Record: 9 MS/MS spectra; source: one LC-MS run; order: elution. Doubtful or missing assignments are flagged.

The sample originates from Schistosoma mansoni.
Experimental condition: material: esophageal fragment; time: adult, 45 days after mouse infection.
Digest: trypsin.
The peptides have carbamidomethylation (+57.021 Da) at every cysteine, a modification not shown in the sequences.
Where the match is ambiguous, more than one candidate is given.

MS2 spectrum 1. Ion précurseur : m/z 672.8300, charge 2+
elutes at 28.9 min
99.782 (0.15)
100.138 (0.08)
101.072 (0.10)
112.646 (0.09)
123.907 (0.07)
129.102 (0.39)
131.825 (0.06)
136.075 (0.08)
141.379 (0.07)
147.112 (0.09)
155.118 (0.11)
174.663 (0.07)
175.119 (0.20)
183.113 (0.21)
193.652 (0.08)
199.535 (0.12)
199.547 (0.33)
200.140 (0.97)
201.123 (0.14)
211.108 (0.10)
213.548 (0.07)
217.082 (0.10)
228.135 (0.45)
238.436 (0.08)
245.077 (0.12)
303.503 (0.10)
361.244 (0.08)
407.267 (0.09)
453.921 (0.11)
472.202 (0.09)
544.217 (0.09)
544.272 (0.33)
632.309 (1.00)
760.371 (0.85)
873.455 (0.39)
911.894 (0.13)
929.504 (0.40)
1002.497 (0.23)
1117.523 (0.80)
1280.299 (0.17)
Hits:
* NLDELQSQNQR: 0.99
Peak identities: {"632.309": "y5", "200.140": "a2", "760.371": "y6", "1117.523": "y9", "228.135": "b2", "873.455": "y7", "1002.497": "y8", "175.119": "y1", "245.077": "internal DE", "211.108": "b2-NH3", "217.082": "internal DE-CO", "101.072": "imm(Q)", "472.202": "b4"}

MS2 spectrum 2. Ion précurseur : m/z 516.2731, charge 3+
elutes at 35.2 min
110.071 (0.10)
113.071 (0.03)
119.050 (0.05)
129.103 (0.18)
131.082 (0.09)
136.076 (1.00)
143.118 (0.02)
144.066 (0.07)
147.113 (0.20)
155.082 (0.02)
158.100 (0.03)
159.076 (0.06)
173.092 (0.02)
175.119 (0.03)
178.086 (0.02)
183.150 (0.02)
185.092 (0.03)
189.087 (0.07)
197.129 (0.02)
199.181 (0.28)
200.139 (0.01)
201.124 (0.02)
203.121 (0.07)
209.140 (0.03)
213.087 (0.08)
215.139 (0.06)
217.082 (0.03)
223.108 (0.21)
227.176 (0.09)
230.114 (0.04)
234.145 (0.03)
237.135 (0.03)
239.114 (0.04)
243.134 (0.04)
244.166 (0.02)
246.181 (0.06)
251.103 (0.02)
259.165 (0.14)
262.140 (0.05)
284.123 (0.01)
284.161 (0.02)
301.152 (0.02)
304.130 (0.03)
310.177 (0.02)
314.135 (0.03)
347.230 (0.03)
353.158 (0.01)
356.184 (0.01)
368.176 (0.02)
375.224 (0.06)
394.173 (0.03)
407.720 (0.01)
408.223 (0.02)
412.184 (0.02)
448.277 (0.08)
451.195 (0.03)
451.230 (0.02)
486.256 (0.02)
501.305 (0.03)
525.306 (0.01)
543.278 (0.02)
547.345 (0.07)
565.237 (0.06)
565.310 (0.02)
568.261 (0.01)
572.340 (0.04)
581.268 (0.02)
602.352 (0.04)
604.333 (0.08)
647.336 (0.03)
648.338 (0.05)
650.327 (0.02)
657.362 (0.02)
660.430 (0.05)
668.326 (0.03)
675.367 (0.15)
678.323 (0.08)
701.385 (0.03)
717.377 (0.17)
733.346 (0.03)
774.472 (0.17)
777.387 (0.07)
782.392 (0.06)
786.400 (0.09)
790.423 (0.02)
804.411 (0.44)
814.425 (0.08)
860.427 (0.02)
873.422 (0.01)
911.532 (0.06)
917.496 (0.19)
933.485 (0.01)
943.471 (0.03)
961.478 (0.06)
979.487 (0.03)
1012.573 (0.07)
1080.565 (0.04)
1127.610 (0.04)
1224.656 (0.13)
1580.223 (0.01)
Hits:
* MVHVHELEAGPISK: 0.90
Peak identities: {"147.113": "y1", "129.103": "y1-H2O", "110.071": "imm(H)", "203.121": "a2", "648.338": "b12-H2O^2", "1080.565": "y10", "572.340": "y6", "347.230": "y3", "701.385": "y7", "234.145": "y2", "501.305": "y5", "733.346": "b6", "368.176": "b3"}
Apparently also in the isolation window: ASYPDTHNIVTTVK, 3+, precursor 515.94. Ions: b2 159.076, y2 246.181, y4 448.277, y5 547.345, y6 660.430, y7 774.472, y8 911.532, y9 1012.573, y10 1127.610, y11 1224.656

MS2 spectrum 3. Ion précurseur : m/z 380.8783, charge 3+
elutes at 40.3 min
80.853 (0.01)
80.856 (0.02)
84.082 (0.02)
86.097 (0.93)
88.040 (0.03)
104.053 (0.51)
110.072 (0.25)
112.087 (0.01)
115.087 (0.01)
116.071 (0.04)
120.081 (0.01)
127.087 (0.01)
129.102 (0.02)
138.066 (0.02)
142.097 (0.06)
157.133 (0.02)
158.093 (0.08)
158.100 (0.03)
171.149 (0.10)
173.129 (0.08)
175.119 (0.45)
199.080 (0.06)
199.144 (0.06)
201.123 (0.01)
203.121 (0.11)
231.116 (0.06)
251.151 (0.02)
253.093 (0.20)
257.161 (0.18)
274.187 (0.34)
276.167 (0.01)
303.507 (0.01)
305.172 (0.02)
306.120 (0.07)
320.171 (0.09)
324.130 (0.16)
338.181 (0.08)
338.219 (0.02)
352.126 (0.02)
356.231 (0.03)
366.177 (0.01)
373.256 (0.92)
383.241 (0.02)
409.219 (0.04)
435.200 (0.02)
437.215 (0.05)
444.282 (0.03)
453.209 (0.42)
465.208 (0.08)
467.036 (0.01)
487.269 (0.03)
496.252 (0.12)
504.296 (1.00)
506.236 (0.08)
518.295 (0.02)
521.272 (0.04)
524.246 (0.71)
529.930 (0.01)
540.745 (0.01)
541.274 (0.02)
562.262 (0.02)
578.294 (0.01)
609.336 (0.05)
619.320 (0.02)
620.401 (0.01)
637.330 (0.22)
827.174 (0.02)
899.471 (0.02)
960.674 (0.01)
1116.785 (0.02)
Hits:
* SLHDAIMVVR: 0.99
Peak identities: {"504.296": "y4", "86.097": "imm(L/I)", "373.256": "y3", "524.246": "b5", "104.053": "imm(M)", "175.119": "y1", "453.209": "b4", "274.187": "y2", "110.072": "imm(H)", "637.330": "b6", "253.093": "internal HD", "257.161": "y2-NH3", "324.130": "internal HDA", "496.252": "a5", "203.121": "internal MV-CO", "171.149": "internal VV-CO", "320.171": "b3-H2O", "158.093": "y1-NH3", "506.236": "b5-H2O", "338.181": "b3", "173.129": "a2", "231.116": "internal MV", "199.144": "internal VV", "437.215": "internal LHDA", "609.336": "a6", "487.269": "y4-NH3", "88.040": "imm(D)", "356.231": "y3-NH3", "435.200": "b4-H2O", "518.295": "y9-H2O^2", "251.151": "internal LH", "619.320": "b6-H2O", "112.087": "imm(R-NH3)", "366.177": "internal LHD", "201.123": "b2"}

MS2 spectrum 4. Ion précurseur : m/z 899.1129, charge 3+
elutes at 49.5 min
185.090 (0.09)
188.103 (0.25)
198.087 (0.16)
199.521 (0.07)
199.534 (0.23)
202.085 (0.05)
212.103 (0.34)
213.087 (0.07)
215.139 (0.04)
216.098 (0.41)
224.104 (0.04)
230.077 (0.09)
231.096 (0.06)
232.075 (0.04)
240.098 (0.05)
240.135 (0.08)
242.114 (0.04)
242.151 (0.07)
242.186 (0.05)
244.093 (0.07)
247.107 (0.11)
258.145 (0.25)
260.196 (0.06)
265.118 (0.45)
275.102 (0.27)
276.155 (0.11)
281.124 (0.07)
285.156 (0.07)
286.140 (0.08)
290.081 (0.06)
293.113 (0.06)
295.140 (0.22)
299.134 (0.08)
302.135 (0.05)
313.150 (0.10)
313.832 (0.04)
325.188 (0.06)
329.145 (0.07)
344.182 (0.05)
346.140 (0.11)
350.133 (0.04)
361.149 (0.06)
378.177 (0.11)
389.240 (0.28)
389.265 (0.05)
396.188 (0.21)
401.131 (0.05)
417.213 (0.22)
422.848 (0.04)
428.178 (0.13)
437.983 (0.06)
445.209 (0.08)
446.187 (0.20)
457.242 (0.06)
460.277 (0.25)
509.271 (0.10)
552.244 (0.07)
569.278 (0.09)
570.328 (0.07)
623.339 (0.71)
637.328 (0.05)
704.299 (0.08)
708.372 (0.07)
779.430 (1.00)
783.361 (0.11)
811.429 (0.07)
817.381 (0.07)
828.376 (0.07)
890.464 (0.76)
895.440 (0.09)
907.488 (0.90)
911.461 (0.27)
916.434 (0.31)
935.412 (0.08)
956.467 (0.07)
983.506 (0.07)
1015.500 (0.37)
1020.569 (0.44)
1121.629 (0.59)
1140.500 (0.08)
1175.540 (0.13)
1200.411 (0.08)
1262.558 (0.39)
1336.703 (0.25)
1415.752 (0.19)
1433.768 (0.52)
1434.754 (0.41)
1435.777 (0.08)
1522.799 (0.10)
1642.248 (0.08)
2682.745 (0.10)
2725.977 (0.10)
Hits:
* NTTELKNDVCSPGGTTIQGVYALEK: 0.99
Peak identities: {"779.430": "y7", "907.488": "y8", "623.339": "y5", "1121.629": "y10", "1433.768": "y14", "1020.569": "y9", "216.098": "b2", "1262.558": "b11", "1015.500": "b9", "212.103": "internal PGG", "916.434": "b8", "389.240": "y3", "460.277": "y4", "188.103": "a2", "258.145": "y2-H2O", "1336.703": "y13", "446.187": "b4", "1415.752": "y14-H2O", "198.087": "b2-H2O", "1175.540": "b10", "428.178": "b4-H2O", "276.155": "y2", "313.150": "internal PGGT", "230.077": "internal ND", "299.134": "b3-H2O", "242.151": "internal IQ", "329.145": "internal NDV", "285.156": "internal QGV", "213.087": "internal TE-H2O", "708.372": "y14-H2O^2", "231.096": "internal TE", "457.242": "internal KNDV", "344.182": "b6^2", "242.186": "internal LK", "215.139": "internal TI", "224.104": "internal SPG-H2O", "242.114": "internal SPG"}

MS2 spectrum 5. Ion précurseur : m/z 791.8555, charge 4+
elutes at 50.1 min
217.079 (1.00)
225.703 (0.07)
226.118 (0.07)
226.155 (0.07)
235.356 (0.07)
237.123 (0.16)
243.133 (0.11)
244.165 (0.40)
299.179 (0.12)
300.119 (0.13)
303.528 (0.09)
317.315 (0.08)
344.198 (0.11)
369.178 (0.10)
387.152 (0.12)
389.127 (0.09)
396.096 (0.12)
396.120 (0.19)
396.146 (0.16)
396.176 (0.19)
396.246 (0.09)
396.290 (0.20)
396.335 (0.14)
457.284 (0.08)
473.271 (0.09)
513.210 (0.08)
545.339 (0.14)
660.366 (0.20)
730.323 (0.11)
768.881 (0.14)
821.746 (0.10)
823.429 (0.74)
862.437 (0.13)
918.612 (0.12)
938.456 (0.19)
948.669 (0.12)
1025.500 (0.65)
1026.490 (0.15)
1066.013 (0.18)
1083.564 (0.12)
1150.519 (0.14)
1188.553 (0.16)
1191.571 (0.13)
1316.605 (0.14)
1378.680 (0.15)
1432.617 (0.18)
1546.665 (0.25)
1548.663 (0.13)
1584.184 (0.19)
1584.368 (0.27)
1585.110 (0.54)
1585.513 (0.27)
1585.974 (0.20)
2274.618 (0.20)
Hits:
* SETSESGDELLDINKDDQYSDYDELKR: 0.90
Peak identities: {"217.079": "b2", "823.429": "y6", "1546.665": "y12", "660.366": "y5", "938.456": "y7", "1188.553": "y9", "545.339": "y4", "1316.605": "y10", "300.119": "b3-H2O", "387.152": "b4-H2O", "389.127": "internal ESGD"}

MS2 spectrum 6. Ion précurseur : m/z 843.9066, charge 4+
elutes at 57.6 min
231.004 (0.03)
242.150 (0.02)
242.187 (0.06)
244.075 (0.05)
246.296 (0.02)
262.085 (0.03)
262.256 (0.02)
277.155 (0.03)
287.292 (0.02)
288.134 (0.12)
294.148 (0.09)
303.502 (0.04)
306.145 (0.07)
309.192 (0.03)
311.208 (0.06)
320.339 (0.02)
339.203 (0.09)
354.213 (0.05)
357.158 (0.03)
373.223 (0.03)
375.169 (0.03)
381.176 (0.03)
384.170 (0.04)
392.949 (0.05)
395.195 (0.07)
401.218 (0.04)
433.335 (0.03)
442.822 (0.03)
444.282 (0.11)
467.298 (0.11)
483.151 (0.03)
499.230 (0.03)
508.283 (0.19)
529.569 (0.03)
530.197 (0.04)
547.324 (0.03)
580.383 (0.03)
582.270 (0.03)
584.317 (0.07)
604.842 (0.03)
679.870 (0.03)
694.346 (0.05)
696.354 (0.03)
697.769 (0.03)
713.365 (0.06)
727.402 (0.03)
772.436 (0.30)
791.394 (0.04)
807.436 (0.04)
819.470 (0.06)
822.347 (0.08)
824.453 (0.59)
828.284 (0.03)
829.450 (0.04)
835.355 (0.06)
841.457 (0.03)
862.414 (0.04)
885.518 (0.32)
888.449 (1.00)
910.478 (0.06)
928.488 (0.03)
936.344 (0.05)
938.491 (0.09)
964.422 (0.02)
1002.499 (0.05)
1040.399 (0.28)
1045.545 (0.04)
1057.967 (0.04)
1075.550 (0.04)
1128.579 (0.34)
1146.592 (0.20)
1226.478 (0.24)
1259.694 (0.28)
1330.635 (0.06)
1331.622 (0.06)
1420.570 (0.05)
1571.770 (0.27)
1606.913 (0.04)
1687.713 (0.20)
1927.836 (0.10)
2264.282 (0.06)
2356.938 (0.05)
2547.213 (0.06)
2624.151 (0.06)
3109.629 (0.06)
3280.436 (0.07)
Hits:
* AFSLKPGAICTIWSQDAEGNSHNPPADLTM[+15.9949]K: 0.99
Peak identities: {"888.449": "y8", "824.453": "y8-CH4SO", "1128.579": "b11-H2O", "885.518": "b9", "772.436": "b8", "1259.694": "b12", "1146.592": "b11", "508.283": "y4", "288.134": "b3-H2O", "444.282": "y4-CH4SO", "1927.836": "y18", "938.491": "y9-CH4SO", "294.148": "y2", "339.203": "internal PGAI", "395.195": "y3", "306.145": "b3", "1331.622": "b25-NH3^2", "242.187": "internal LK", "1002.499": "y9", "694.346": "y6", "244.075": "internal CT-H2O", "354.213": "internal KPGA", "1075.550": "y10-CH4SO", "791.394": "y7", "1045.545": "b10", "401.218": "b4-H2O", "727.402": "y7-CH4SO", "357.158": "internal ICT-H2O", "381.176": "internal PPAD", "375.169": "internal ICT", "547.324": "b5", "499.230": "internal PGAIC", "262.085": "internal CT", "242.150": "internal GAI", "964.422": "y18^2"}

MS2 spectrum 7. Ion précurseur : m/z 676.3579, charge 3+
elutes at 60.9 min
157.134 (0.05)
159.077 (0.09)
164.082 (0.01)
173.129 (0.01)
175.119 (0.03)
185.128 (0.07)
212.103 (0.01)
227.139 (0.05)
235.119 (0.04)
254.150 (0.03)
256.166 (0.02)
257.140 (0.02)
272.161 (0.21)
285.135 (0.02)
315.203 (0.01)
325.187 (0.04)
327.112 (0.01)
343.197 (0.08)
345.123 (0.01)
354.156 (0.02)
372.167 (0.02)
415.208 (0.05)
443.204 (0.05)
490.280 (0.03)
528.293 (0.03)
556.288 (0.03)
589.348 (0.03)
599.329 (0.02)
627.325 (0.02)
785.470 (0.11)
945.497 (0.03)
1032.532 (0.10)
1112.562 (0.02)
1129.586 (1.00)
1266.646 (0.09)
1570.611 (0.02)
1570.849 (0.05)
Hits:
* SALAIASFHPSCPVVAIMR: 0.99
Peak identities: {"1129.586": "y10", "272.161": "b3", "785.470": "y7", "1032.532": "y9", "159.077": "b2", "1266.646": "y11", "343.197": "b4", "185.128": "internal AL", "443.204": "internal ASFH", "157.134": "internal AL-CO", "325.187": "b4-H2O", "235.119": "internal HP", "589.348": "y5", "490.280": "y4", "175.119": "y1", "556.288": "y10-H2O^2", "254.150": "b3-H2O", "945.497": "y8", "372.167": "internal SFH", "354.156": "internal SFH-H2O", "285.135": "internal FH", "1112.562": "y10-NH3", "257.140": "internal FH-CO", "256.166": "internal ALA", "345.123": "internal PSC", "315.203": "a4", "327.112": "internal PSC-H2O"}

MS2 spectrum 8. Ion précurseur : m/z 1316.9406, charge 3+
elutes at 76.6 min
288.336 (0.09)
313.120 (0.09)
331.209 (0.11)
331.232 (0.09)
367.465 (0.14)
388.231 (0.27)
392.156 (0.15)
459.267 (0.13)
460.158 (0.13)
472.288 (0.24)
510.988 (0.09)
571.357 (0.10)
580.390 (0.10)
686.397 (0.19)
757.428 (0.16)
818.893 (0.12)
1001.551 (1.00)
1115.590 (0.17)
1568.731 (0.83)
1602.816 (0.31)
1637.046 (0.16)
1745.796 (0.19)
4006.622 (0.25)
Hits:
* DIQEPIM[+15.9949]DAASSIGSSLSGNQSNGNSEQNPFANLAGGVR: 0.60
Peak identities: {"1001.551": "y10", "388.231": "y4", "686.397": "y7", "1115.590": "y11", "757.428": "y8", "459.267": "y5", "331.209": "y3"}

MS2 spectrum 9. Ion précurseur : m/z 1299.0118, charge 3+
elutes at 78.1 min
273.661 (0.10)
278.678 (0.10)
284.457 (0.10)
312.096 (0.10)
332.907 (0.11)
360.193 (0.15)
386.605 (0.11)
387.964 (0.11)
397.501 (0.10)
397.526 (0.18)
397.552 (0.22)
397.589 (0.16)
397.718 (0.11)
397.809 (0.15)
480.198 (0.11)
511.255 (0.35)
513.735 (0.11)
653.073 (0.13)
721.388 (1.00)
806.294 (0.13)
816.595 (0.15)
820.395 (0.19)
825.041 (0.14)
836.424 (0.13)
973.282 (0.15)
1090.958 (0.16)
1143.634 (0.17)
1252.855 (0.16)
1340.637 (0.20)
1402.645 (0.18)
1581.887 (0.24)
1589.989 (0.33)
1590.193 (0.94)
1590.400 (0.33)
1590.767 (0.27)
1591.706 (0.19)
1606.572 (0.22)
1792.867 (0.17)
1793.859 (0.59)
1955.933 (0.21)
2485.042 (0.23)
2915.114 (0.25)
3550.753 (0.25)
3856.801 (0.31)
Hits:
* VLISDSLATSRPVIQPVYYPNEINEIFDPISYNK: 0.60
Peak identities: {"721.388": "y6", "511.255": "y4", "1955.933": "y16", "1792.867": "y15", "1143.634": "b11", "360.193": "internal PVY", "836.424": "y7"}